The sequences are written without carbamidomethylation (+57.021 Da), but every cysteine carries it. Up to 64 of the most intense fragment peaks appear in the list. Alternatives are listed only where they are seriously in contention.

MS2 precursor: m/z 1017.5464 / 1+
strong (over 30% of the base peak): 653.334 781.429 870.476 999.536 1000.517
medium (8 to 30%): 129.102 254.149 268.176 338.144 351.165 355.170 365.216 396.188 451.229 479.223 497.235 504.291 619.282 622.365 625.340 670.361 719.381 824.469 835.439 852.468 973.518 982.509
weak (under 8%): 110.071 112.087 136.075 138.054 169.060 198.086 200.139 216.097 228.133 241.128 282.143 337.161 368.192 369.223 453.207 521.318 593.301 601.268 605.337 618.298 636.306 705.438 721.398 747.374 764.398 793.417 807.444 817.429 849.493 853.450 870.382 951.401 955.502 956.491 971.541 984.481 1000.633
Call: (-17.03)-QGINTRKAF
P(correct): 0.99
Molecular formula: C45H72N14O13
Theoretical neutral mass: 1016.5403 Da
Precursor error: -1.2 ppm
Bonds covered: 7 of 8
From protein: Actin-binding protein WASF2 (WASF2, Q9Y6W5)
Position in protein: 92-100
Neutral mass: 1016.539 Da
Residues whose order the peaks leave open: Q1-G2
What each peak is:
y3 365.216
y4 521.318
y5 622.365
y7 849.493
b2 169.060
b3 282.143
b4 396.188
b5 497.235
b6 653.334
b7 781.429
b8 852.468
y4-NH3 504.291
y5-NH3 605.337
y6-NH3 719.381
b5-H2O 479.223
b6-NH3 636.306
b7-NH3 764.398
b8-NH3 835.439
a3 254.149
a4 368.192
a6 625.340
a8 824.469
precursor-H2O 999.536
precursor-NH3 1000.517
int. NT-H2O 198.086
int. KA 200.139
int. NT 216.097
int. IN 228.133
imm. R-NH3 112.087

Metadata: The study looks for mycobacterial peptides presented by HLA molecules on THP-1 macrophages infected with BCG, to find new tuberculosis vaccine antigens. HLA class I (W6/32) peptides were eluted from infected cells under several conditions (live or heat-killed BCG, with or without IFN-gamma plus anti-IL10, harvested at 1 or 7 days). Each sample was split into two HPLC fraction pools. The peptides were measured without protease digestion. Run on Orbitrap Fusion Lumos.